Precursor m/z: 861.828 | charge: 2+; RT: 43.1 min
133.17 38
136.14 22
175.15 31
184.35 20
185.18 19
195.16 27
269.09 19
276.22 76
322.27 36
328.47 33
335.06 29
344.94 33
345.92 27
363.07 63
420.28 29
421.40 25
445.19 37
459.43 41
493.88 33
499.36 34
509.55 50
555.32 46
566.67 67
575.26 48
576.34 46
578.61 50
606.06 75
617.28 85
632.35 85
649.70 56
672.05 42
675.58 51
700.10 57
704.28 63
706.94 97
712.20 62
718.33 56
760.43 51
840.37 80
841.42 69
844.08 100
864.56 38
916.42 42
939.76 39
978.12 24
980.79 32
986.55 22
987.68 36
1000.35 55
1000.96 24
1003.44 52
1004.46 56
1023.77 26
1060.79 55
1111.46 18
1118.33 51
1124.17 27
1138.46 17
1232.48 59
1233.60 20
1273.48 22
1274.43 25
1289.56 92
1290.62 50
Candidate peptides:
  C(cam)DSAGDNYGATC(cam)EFR, firm, 99%
Modifications: carbamidomethylation on C1 and carbamidomethylation on C12 | Theoretical neutral mass: 1721.6410 Da | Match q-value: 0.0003 | Source protein: Sushi repeat-containing protein SRPX precursor (srpx, Q58ED3) | Species: Danio rerio | Neutral mass: 1721.641 Da | Residues whose order the peaks leave open: C1-S3, G9-A10, T11-E13
Annotation: 1289.56 y11, 840.37 y7, 606.06 b6, 363.07 b3, 712.20 y5, 1232.48 y10, 1003.44 y8, 1290.62 y11+i, 133.17 a1, 322.27 y2, 175.15 y1, 335.06 a3, 136.14 imm. Y, 1233.60 y10+i

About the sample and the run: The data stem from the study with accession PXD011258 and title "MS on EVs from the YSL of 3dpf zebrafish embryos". This sample is of Danio rerio origin. Recorded for this sample: material: extracellular vesicles. Digestion enzyme: trypsin. Fragmentation was carried out by HCD, with LTQ Orbitrap as the instrument. Fragment m/z values are accurate only to about 0.5.